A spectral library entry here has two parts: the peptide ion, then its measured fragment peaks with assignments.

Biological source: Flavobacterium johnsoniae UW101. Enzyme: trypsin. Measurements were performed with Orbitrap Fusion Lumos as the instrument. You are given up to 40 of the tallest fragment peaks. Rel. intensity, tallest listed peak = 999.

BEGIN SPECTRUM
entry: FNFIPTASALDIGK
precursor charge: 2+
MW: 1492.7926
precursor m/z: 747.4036
peak_mz 129.102; int 39; label y1-H2O
peak_mz 147.113; int 30; label y1
peak_mz 187.144; int 27
peak_mz 199.108; int 26; label int(PT)
peak_mz 204.134; int 31; label y2
peak_mz 216.098; int 34
peak_mz 217.097; int 49
peak_mz 228.134; int 41
peak_mz 233.165; int 62
peak_mz 234.124; int 60; label a2
peak_mz 245.092; int 76; label b2-NH3
peak_mz 262.118; int 999; label b2
peak_mz 270.145; int 31; label int(PTA)
peak_mz 317.218; int 53; label y3
peak_mz 330.182; int 26
peak_mz 357.177; int 46; label int(PTAS)
peak_mz 364.165; int 29
peak_mz 381.192; int 40; label a3
peak_mz 409.187; int 379; label b3
peak_mz 428.215; int 52; label int(PTASA)
peak_mz 431.241; int 41
peak_mz 432.245; int 61; label y4
peak_mz 477.251; int 53
peak_mz 513.305; int 36
peak_mz 541.298; int 56; label int(PTASAL)
peak_mz 545.329; int 62; label y5
peak_mz 617.304; int 30
peak_mz 638.314; int 37
peak_mz 656.325; int 208
peak_mz 703.398; int 37; label y7
peak_mz 764.375; int 53
peak_mz 769.409; int 53
peak_mz 774.436; int 55; label y8
peak_mz 875.481; int 35; label y9
peak_mz 877.455; int 41
peak_mz 954.528; int 46; label y10-H2O
peak_mz 972.535; int 705; label y10
peak_mz 1085.618; int 51; label y11
peak_mz 1448.660; int 26
peak_mz 1449.658; int 32
END SPECTRUM
Conf.: 0.99

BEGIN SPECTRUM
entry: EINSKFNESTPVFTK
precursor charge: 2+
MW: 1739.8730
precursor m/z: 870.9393
peak_mz 142.577; int 194
peak_mz 147.112; int 257; label y1
peak_mz 149.069; int 209
peak_mz 155.481; int 234
peak_mz 163.561; int 224
peak_mz 168.446; int 210
peak_mz 173.511; int 216
peak_mz 197.128; int 517; label int(PV)
peak_mz 215.138; int 595; label a2
peak_mz 225.123; int 311; label b2-H2O
peak_mz 248.160; int 851; label y2
peak_mz 308.941; int 249
peak_mz 313.853; int 245
peak_mz 395.228; int 720; label y3
peak_mz 426.197; int 299; label b4-H2O
peak_mz 591.347; int 824; label y5
peak_mz 779.426; int 484; label y7
peak_mz 909.464; int 293
peak_mz 1022.503; int 401; label y9
peak_mz 1023.515; int 418
peak_mz 1169.576; int 999; label y10
peak_mz 1297.661; int 321; label y11
peak_mz 1436.057; int 315
END SPECTRUM
Conf.: 0.99

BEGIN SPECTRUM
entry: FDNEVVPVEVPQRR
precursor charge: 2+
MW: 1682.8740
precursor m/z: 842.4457
peak_mz 175.118; int 224; label y1
peak_mz 178.209; int 142
peak_mz 194.772; int 81
peak_mz 244.093; int 270; label int(NE)
peak_mz 256.874; int 84
peak_mz 263.102; int 101; label b2
peak_mz 326.171; int 112; label int(PVE)
peak_mz 338.211; int 92
peak_mz 343.161; int 221; label int(NEV)
peak_mz 354.570; int 92
peak_mz 359.118; int 104; label int(DNE)
peak_mz 377.147; int 115; label b3
peak_mz 392.726; int 99
peak_mz 458.187; int 131; label int(DNEV)
peak_mz 490.786; int 326; label y8++
peak_mz 506.188; int 502; label b4
peak_mz 540.319; int 99; label y9++
peak_mz 540.819; int 150
peak_mz 556.330; int 134; label y4
peak_mz 577.261; int 210; label a5
peak_mz 589.859; int 134; label y10++
peak_mz 605.257; int 194; label b5
peak_mz 711.396; int 999; label y12++
peak_mz 791.859; int 99
peak_mz 802.925; int 94
peak_mz 806.451; int 155
peak_mz 814.202; int 93
peak_mz 824.461; int 169
peak_mz 833.936; int 109; label parent-NH3++
peak_mz 834.431; int 153; label parent-NH3++ isotope
peak_mz 920.528; int 113
peak_mz 923.534; int 86
peak_mz 925.533; int 102
peak_mz 938.552; int 114
peak_mz 963.536; int 640; label y8-NH3
peak_mz 980.563; int 680; label y8
peak_mz 1029.574; int 106
peak_mz 1062.606; int 185; label y9-NH3
peak_mz 1079.630; int 161; label y9
peak_mz 1509.795; int 116
END SPECTRUM
Conf.: 0.99